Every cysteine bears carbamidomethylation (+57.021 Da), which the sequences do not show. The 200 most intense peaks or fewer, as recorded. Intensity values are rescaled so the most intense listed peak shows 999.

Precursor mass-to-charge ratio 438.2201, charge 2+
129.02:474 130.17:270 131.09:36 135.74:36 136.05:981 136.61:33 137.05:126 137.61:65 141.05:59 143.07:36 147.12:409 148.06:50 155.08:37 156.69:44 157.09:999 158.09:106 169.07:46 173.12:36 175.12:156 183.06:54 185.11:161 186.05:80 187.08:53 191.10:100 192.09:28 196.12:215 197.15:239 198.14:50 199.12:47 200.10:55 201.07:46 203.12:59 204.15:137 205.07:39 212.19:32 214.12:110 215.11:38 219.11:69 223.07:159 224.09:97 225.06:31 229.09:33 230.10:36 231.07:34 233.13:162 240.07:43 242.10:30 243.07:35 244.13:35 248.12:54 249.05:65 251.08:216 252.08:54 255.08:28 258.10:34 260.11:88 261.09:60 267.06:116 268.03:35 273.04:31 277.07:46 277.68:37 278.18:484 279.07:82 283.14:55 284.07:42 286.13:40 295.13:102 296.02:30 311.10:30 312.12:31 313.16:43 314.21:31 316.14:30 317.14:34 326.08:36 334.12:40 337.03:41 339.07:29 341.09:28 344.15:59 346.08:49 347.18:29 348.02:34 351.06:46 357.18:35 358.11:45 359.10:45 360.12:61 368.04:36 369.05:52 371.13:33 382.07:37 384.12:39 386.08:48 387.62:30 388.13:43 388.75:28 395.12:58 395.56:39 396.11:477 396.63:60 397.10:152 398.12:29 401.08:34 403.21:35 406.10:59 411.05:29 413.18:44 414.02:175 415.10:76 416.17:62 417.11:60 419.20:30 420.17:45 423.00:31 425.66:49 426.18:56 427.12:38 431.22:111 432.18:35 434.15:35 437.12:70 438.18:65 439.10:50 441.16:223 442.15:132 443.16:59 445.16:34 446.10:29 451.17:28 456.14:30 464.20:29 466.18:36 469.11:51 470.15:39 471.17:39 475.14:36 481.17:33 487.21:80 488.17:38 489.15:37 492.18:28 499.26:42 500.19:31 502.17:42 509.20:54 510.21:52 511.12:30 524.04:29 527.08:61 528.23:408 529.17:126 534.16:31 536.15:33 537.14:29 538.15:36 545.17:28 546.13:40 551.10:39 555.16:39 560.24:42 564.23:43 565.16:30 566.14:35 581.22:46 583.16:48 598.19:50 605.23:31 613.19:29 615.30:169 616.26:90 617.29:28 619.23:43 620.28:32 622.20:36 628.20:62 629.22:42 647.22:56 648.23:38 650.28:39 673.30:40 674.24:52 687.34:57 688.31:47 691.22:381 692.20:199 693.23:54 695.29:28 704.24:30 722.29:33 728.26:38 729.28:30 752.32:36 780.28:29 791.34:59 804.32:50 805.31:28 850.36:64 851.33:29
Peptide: ALYSYMK
Conf.: firm
Modified residues: none
Bond coverage: 5 of 6
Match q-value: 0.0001
Observed mass: 874.426 Da
Peak annotations: 129.02 is y1-H2O; 136.05 is Y immonium; 147.12 is y1; 157.09 is a2; 185.11 is b2; 260.11 is y2-H2O; 278.18 is y2; 441.16 is y3; 528.23 is y4; 529.17 is y4 isotope; 691.22 is y5; 692.20 is y5 isotope

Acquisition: Species sampled: Trichodesmium erythraeum IMS101. Conditions of this sample: strain: IMS101. The proteins underwent trypsin digestion. Mass spectrometer used: Orbitrap Fusion. Fragment m/z values are accurate only to about 0.5.